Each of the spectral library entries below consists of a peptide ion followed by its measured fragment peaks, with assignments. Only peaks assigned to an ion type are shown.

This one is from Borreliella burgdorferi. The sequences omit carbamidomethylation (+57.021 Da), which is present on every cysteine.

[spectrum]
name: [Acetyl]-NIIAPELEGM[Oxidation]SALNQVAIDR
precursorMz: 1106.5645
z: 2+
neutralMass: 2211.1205
- 175.1190: 25% "y1"
- 290.1465: 21% "y2"
- 298.1400: 11% "internal APE"
- 403.2310: 10% "y3"
- 455.2630: 18% "internal LNQV"
- 469.2288: 15% "internal PELE"
- 474.2680: 35% "y4"
- 573.3370: 18% "y5"
- 815.4396: 24% "y7"
- 871.4299: 10% "y16-NH3^2"
- 879.9361: 20% "y16^2"
- 880.4394: 25% "y16^2 13C"
- 928.5219: 17% "y8"
- 999.5585: 23% "y9"
- 1086.5918: 28% "y10"
- 1226.6481: 46% "y12-CH4SO"
- 1290.6500: 34% "y12"
- 1355.6833: 17% "y13-CH4SO"
- 1419.6938: 21% "y13"
- 1468.7815: 17% "y14-CH4SO"
- 1532.7823: 12% "y14"
- 1694.8728: 100% "y16-CH4SO"
- 1758.8672: 74% "y16"
- 1765.9109: 21% "y17-CH4SO"
- 1766.9203: 28% "y17-CH4SO 13C"
- 1829.9054: 20% "y17"
- 1830.9000: 31% "y17 13C"
How sure: very high, 99%

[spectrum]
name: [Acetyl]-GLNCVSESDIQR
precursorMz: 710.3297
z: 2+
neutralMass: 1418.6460
- 102.0550: 3% "imm. E"
- 133.0429: 4% "imm. C(cam)"
- 175.1189: 10% "y1"
- 185.1287: 3% "a2"
- 213.1234: 15% "b2"
- 228.1342: 8% "internal LN"
- 275.0810: 7% "internal NC"
- 286.1509: 3% "y2-NH3"
- 303.1776: 7% "y2"
- 327.1668: 14% "b3"
- 416.2622: 16% "y3"
- 487.1978: 16% "b4"
- 531.2893: 5% "y4"
- 618.3218: 19% "y5"
- 729.3539: 3% "y6-H2O"
- 747.3638: 19% "y6"
- 816.3878: 8% "y7-H2O"
- 834.3965: 100% "y7"
- 933.4650: 36% "y8"
- 1093.4955: 21% "y9"
- 1190.5183: 4% "y10-NH3"
- 1207.5386: 7% "y10"
How sure: very high, 99%

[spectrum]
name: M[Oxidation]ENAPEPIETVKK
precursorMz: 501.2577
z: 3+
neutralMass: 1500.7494
- 102.0552: 18% "imm. E"
- 129.1025: 47% "y1-H2O"
- 130.0865: 9% "y1-NH3"
- 147.1131: 19% "y1"
- 183.1496: 25% "internal PI-CO"
- 199.1080: 11% "internal PE-CO"
- 211.1445: 12% "internal PI"
- 227.1031: 29% "internal PE"
- 228.1710: 8% "internal VK"
- 275.2084: 23% "y2"
- 277.0858: 21% "b2"
- 327.1315: 8% "b3-CH4SO"
- 340.1875: 12% "internal EPI"
- 391.1291: 29% "b3"
- 398.1681: 23% "b4-CH4SO"
- 407.7564: 41% "y7^2"
- 441.2352: 14% "internal PIET"
- 462.1665: 100% "b4"
- 475.3251: 23% "y4"
- 559.2198: 8% "b5"
- 586.3572: 14% "y5-H2O"
- 604.3679: 72% "y5"
- 624.2635: 17% "b6-CH4SO"
- 688.2621: 31% "b6"
- 717.4521: 34% "y6"
- 814.5043: 82% "y7"
How sure: very high, 99%